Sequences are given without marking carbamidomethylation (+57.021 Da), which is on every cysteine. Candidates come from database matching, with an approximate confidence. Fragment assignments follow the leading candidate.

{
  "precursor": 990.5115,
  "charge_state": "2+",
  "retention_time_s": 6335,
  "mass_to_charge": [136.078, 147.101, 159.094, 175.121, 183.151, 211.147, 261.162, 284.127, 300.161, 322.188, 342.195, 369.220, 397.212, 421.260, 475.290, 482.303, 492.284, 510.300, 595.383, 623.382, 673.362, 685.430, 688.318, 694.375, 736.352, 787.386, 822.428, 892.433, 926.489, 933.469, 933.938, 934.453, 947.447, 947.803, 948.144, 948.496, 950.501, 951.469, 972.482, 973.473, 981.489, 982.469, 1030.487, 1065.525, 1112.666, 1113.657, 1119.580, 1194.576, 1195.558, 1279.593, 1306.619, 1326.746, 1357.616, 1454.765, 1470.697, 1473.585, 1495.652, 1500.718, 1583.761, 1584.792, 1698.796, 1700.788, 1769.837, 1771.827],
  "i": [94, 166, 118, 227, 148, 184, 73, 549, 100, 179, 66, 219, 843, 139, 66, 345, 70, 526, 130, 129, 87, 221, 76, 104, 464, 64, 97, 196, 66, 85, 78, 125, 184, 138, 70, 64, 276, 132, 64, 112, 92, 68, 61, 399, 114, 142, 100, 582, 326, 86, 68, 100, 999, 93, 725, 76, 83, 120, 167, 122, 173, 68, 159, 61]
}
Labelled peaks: 136.08 is imm. Y; 175.12 is y1; 183.15 is a2; 211.15 is b2; 284.13 is PAD internal; 322.19 is y2; 397.21 is b4; 421.26 is y3; 482.30 is a5; 492.28 is b5-H2O; 510.30 is b5; 595.38 is a6; 623.38 is b6; 673.36 is PADILY internal; 694.38 is y5; 822.43 is y6; 933.47 is y7-NH3; 933.94 is y15++; 950.50 is y7; 981.49 is precursor-H2O++; 1065.53 is y8; 1194.58 is y9; 1357.62 is y10; 1470.70 is y11; 1583.76 is y12; 1698.80 is y13; 1769.84 is y14
Call: LPADILYEDQQCLVFR
Estimated confidence: very high, 99%
Molecular formula: C89H138N22O27S
Calculated monoisotopic mass: 1978.9822 Da
Error: +13.2 ppm
Explained intensity: 63%
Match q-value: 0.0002
From protein: Adenosine 5'-monophosphoramidase HINT2 (HINT2, Q9BX68)
Stretches of unproven order: C12-L13

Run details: Sampled organism(s): Homo sapiens. The sample: strain: HK-2; material: cells. The protease used was trypsin. Instrument: Q Exactive; fragmentation: HCD.